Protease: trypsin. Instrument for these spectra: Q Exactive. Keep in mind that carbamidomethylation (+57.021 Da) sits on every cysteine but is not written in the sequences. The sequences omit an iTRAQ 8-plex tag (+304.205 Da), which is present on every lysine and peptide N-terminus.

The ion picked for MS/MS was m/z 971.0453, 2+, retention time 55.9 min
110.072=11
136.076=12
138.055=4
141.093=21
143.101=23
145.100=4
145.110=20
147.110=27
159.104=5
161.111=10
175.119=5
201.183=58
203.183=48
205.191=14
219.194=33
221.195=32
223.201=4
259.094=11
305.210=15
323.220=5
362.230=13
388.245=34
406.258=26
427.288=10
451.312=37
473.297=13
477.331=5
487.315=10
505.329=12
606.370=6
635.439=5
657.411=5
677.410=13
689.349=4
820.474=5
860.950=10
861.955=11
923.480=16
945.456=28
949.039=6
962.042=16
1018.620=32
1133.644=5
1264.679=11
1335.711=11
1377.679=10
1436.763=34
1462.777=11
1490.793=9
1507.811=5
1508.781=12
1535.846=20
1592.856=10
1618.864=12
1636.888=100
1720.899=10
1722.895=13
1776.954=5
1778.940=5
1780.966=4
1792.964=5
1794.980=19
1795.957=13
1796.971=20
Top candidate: not identified